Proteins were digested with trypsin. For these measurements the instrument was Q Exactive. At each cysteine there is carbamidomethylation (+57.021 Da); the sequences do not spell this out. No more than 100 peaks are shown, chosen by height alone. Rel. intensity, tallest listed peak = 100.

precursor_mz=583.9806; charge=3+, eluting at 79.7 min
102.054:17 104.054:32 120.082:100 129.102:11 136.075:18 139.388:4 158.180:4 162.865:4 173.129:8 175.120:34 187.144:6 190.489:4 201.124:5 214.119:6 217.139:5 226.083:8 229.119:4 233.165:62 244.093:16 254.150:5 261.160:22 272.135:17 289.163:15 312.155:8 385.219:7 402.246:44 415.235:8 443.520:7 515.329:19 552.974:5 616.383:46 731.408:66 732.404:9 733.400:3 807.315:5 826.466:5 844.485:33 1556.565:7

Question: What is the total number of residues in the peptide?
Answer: Its length is 15 residues.

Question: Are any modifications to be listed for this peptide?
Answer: No, nothing to report.

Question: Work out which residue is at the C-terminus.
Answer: Residue: arginine (R).

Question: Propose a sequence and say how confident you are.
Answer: FIATVNEMLDTIINR, 0.99

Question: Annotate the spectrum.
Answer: imm(E) = 102.054; imm(M) = 104.054; imm(F) = 120.082; int. TV-CO = 173.129; y(1) = 175.120; int. TV = 201.124; int. VN = 214.119; int. NE-H2O = 226.083; int. LD = 229.119; a(2) = 233.165; int. NE = 244.093; b(2) = 261.160; y(2)-NH3 = 272.135; y(2) = 289.163; y(3)-NH3 = 385.219; y(3) = 402.246; b(4)-H2O = 415.235; y(4) = 515.329; y(5) = 616.383; y(6) = 731.408; y(7) = 844.485

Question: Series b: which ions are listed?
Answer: b2.

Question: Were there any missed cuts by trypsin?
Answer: No.

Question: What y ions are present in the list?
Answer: y1, y2, y3, y4, y5, y6 and y7.

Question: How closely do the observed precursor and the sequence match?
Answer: Theoretical m/z 583.9783; mass error +3.9 ppm.